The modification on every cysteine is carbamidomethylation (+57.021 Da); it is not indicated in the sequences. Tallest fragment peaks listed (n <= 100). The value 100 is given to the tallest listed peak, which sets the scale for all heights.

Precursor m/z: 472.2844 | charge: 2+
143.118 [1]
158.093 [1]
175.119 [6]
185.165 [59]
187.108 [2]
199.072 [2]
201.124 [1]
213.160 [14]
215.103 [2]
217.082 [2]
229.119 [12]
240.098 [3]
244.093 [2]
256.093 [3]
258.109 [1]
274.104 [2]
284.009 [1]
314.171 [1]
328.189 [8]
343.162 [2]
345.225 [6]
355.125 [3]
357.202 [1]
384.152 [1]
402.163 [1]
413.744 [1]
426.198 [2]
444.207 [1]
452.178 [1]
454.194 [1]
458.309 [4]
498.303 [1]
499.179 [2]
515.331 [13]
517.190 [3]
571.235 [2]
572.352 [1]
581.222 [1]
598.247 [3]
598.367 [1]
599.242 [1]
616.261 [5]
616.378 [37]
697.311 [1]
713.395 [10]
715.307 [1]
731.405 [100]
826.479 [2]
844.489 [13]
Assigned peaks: 175.12 (y(1) +R), 345.23 (y(3) +GL), 458.31 (y(4) +L), 515.33 (y(5) +G), 616.38 (y(6) +T), 731.41 (y(7) +D), 844.49 (y(8) +I), 213.16 (b(2) +VI), 328.19 (b(3) +D), 158.09 (y(1)-NH3), 498.30 (y(5)-NH3), 598.37 (y(6)-H2O), 713.40 (y(7)-H2O), 357.20 (y(7)-H2O++), 826.48 (y(8)-H2O), 413.74 (y(8)-H2O++), 185.17 (a(2)), 199.07 (internal-DT-H2O), 201.12 (internal-ID-CO), 217.08 (internal-DT), 229.12 (internal-ID), 256.09 (internal-DTG-H2O), 274.10 (internal-DTG)
Best candidate: VIDTGLGLR
Confidence in the match: 99%
Other candidates: none close
Modified residues: none | Share of listed intensity explained: 87% | Source protein: Acyl-coenzyme A thioesterase MBLAC2 (MBLAC2, Q68D91) | Protein's organism: Homo sapiens

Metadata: The analysed material came from Homo sapiens. Tandem mass spectra were obtained by HCD.